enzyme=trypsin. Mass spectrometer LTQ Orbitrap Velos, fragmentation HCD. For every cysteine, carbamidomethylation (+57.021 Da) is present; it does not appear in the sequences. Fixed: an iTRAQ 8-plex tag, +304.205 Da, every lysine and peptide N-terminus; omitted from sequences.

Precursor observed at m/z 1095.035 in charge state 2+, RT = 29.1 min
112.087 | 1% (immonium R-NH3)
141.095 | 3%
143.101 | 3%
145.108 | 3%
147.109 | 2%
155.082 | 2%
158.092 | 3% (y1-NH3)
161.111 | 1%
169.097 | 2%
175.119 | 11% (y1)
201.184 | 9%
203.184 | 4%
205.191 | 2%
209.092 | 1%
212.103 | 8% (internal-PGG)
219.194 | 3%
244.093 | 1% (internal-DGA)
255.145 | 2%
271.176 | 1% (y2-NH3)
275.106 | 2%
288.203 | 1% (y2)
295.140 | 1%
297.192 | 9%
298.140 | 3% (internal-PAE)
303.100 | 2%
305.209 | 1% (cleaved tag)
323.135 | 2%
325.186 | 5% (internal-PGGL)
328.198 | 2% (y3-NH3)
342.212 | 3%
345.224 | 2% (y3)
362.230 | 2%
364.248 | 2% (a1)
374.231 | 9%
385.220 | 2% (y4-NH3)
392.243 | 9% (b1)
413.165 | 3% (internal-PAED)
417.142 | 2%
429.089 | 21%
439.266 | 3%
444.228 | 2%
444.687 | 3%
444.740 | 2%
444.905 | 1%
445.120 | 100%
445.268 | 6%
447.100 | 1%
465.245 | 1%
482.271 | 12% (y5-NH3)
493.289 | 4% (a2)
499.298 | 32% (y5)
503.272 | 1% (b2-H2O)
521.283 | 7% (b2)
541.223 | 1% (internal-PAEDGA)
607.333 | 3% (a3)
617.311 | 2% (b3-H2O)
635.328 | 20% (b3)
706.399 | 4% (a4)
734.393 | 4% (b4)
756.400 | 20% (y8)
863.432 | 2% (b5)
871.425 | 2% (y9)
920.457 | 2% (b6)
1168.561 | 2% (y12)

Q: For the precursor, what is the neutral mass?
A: That works out to 2188.055 Da: (m/z − 1.00728) × 2.

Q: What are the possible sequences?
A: SENVEGTPAEDGAEPGGLR (high)

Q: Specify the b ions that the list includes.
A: b1, b2, b3, b4, b5 and b6.

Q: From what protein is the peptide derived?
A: DNA topoisomerase 2 (Top2a, A0A8I6ADA9, Rattus norvegicus), residues 1252 to 1270.

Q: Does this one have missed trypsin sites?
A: Missed cleavages: none.

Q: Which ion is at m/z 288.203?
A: That's y2 at m/z 288.203, in other words the last 2 residues (LR), charge 1+.